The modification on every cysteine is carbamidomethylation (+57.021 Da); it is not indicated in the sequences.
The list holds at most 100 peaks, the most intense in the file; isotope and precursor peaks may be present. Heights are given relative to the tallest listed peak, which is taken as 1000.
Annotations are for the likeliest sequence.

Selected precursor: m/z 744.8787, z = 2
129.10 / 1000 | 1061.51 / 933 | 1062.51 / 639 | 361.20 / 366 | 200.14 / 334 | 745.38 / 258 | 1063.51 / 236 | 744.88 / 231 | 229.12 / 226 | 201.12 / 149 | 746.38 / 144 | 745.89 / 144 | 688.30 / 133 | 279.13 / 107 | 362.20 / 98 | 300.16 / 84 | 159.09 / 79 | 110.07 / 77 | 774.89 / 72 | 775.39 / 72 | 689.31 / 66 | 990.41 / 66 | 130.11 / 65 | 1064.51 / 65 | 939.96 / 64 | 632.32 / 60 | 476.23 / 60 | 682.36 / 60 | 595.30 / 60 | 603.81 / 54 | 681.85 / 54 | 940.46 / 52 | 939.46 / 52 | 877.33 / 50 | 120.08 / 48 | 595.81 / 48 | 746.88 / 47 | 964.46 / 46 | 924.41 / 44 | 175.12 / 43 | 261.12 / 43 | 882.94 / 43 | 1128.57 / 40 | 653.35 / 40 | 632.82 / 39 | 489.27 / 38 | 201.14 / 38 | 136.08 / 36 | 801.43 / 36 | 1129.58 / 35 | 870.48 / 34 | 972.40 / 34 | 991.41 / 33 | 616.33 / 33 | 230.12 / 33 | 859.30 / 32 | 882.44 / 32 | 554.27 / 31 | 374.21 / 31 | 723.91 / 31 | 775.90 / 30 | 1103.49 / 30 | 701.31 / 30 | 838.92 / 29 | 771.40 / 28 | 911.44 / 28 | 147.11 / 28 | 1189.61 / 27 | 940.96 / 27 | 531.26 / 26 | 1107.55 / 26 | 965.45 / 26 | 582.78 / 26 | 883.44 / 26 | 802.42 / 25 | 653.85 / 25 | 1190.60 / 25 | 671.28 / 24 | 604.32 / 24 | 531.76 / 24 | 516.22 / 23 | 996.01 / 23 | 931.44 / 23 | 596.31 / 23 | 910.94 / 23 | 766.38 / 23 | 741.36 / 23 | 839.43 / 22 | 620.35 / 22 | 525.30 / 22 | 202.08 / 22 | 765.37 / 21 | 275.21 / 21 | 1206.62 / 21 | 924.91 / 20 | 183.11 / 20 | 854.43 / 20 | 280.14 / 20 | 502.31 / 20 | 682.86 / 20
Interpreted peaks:
- 175.12: y1
- 361.20: y2
- 476.23: y3
- 688.30: y5
- 964.46: y7
- 1061.51: y8
- 531.26: y8^2+
- 1189.61: y9
- 595.30: y9^2+
- 229.12: b2
- 300.16: b3
- 525.30: b5
- 1128.57: b10
- 671.28: y5-NH3
- 201.12: a2
- 744.88: prec^2+
- 200.14: int AK
- 261.12: int PY
- 374.21: int PYI
- 502.31: int KPYI
- 701.31: int PYIPDD
- 136.08: Imm-Y
- 159.09: Imm-W
- 201.14: int AK isotope
- 230.12: b2 isotope
- 362.20: y2 isotope
- 531.76: y8^2+ isotope
- 595.81: y9^2+ isotope
- 596.31: y9^2+ 2nd isotope
- 689.31: y5 isotope
- 745.38: prec^2+ isotope
- 745.89: prec^2+ 2nd isotope
- 965.45: y7 isotope
- 1062.51: y8 isotope
- 1063.51: y8 2nd isotope
- 1064.51: y8 3rd isotope
- 1129.58: b10 isotope
Rank 1: DLAKPYIPDDWR
How sure: almost certain
PTMs: none
Formula: C69H101N17O20
Calculated monoisotopic mass: 1487.7409 Da
Precursor mass error: +1.3 ppm
Share of listed intensity explained: 59%
Order not shown by the fragments: D1-L2, Y6-I7, P8-D9

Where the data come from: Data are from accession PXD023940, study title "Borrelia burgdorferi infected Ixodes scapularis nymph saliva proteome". Sample details: organism: Ixodes scapularis; material: saliva. Digested with trypsin. MS/MS acquired on Q Exactive.